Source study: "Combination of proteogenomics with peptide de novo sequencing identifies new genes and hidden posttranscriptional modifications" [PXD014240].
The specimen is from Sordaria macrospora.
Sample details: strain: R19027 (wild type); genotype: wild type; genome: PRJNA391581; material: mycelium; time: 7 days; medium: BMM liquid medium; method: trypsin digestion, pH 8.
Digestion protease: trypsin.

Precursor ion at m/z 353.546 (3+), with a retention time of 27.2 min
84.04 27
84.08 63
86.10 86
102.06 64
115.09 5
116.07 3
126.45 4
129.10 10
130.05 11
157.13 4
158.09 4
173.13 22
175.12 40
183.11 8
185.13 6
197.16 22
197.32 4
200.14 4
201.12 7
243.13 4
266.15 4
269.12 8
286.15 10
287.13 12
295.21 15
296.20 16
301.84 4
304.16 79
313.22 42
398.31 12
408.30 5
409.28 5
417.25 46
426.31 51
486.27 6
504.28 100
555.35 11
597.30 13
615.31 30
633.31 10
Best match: KALLESLER (confident, 99%)
Elemental formula: C46H83N13O15; Calculated mass: 1057.6132 Da; Bonds covered: 7 of 8; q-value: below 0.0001; Species: Sordaria macrospora; Measured neutral mass: 1057.616 Da; Order not shown by the fragments: K1-A2
Annotation:
immonium E-H2O	84.04
immonium K-NH3	84.08
immonium L/I	86.10
immonium E	102.06
int(AL-CO)	157.13
y1-NH3+	158.09
int(SL-CO)	173.13
y1+	175.12
b2-NH3+	183.11
int(AL)	185.13
b2+	200.14
int(SL)	201.12
int(LE)	243.13
y2-H2O+	286.15
y2-NH3+	287.13
b3-H2O+	295.21
b3-NH3+	296.20
y2+	304.16
b3+	313.22
a4+	398.31
b4-H2O+	408.30
b4-NH3+	409.28
y3+	417.25
b4+	426.31
y4-H2O+	486.27
y4+	504.28
b5+	555.35
y5-H2O+	615.31